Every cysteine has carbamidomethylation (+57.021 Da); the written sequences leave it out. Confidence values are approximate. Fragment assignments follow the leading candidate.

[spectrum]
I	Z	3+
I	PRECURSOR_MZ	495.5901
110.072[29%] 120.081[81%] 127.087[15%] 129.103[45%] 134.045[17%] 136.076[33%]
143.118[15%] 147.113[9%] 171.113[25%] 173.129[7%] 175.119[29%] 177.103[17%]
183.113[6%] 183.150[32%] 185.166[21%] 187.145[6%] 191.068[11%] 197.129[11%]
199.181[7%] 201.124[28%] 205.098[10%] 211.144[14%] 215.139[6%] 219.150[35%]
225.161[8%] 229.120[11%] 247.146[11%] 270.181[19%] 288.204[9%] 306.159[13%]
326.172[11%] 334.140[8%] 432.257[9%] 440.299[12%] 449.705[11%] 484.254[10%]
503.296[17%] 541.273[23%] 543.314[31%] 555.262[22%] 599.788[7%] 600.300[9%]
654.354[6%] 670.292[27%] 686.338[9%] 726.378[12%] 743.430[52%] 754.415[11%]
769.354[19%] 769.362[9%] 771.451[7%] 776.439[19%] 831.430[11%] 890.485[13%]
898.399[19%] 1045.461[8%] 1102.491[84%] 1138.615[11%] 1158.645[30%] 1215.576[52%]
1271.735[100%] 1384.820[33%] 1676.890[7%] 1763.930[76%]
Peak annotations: 555.26 [y4] | 670.29 [y5 +D] | 769.36 [y6 +V] | 898.40 [y7 +E] | 449.71 [y7 2+] | 1045.46 [y8 +F] | 1102.49 [y9 +G] | 1215.58 [y10 +L] | 686.34 [y12 2+ +GV] | 171.11 [b2 +LG] | 270.18 [b3 +V] | 143.12 [a2] | 334.14 [internal GFE] | 110.07 [imm H] | 120.08 [imm F]
Proposed peptide: LGVLGFEVDHERN
Reliability: 99%
Next best: -
Modified residues: none
Elemental formula: C65H101N19O21
Mass error: +4.4 ppm
Explained intensity: 31%
Cleavages seen: 9 of 12
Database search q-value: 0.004
Neutral mass: 1483.748 Da
Order not fixed by the main ion series: H10-N13

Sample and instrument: The sample is from Enterobacter cloacae. Sample details: strain: ATCC 23355; material: cell lysate; extract: streptavidin enrichment of click-labelled proteins. The peptides come from proteins digested with trypsin. Measured on Q Exactive Plus. The peak lists were processed by MaxQuant, which moves fragments of known charge to their 1+ m/z.